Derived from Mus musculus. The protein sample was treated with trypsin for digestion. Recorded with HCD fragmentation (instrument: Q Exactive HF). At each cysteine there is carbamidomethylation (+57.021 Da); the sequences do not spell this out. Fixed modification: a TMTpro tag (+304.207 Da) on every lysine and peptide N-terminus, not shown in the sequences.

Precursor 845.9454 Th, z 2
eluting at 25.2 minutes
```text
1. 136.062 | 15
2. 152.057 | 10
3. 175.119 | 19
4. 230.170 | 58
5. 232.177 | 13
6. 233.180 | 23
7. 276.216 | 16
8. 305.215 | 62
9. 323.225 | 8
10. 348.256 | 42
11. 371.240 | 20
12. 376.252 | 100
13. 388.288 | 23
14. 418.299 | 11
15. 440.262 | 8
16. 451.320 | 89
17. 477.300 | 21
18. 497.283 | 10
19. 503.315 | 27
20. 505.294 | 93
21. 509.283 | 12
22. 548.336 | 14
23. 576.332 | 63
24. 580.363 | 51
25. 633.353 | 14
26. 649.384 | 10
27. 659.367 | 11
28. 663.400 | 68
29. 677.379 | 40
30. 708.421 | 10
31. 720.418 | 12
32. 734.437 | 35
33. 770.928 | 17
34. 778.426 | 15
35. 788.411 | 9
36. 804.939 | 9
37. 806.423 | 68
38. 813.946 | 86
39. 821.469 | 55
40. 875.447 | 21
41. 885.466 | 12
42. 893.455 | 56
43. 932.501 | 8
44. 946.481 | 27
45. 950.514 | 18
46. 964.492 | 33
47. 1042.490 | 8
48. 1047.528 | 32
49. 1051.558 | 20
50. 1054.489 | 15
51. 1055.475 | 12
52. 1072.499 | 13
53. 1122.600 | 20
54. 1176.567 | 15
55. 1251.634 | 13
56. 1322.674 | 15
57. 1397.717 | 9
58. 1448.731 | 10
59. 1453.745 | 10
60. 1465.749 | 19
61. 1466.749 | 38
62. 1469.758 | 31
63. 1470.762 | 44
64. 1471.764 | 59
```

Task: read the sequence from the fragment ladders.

The neutral mass calculated from the precursor m/z 845.9454 and charge 2+ is 1689.876 Da.

y series from the C-terminal end, starting value H2O + H+ (19.018):
y1 451.320: +432.302 = K(+304.21)
y2 580.363: +129.043 = E
y? 885.466: +305.103 = residues left unassigned
MH+ minus the last y ion: 805.42 = residues left unassigned

Take a proton (1.007) as the start and read the b series from the N-terminus:
b1 376.252: +375.245 = A with the terminal +304.21
b2 505.294: +129.042 = E
b3 576.332: +71.038 = A
b4 677.379: +101.047 = T
b5 806.423: +129.044 = E
b6 893.455: +87.032 = S
b7 964.492: +71.037 = A
Difference between MH+ less water and the last b ion: 708.38 = residues left unassigned

Joining the ladders at b 964.492 and y 580.363: 147.04 = M(+15.99)

The peptide comes out as AEATESAM[+15.9949]EK, calculated mass 1689.874 Da.

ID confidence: high, 99%
Explained peaks: y(1) at 451.320 | y(2) at 580.363 | y(5) at 885.466 | b(1) at 376.252 | b(2) at 505.294 | b(3) at 576.332 | b(4) at 677.379 | b(5) at 806.423 | b(6) at 893.455 | b(7) at 964.492 | y(3)-64 at 663.400 | y(4)-64 at 734.437 | y(5)-64 at 821.469 | y(6)-64 at 950.514 | y(7)-64 at 1051.558 | y(8)-64 at 1122.600 | y(9)-64 at 1251.634 | b(4)-18 at 659.367 | b(5)-18 at 788.411 | b(6)-18 at 875.447 | b(7)-18 at 946.481 | b(8)-64 at 1047.528 | b(9)-64 at 1176.567 | a(1) at 348.256 | a(2) at 477.300 | a(3) at 548.336 | a(4) at 649.384 | a(5) at 778.426 | precursor-64^2 at 813.946 | cleaved tag at 305.215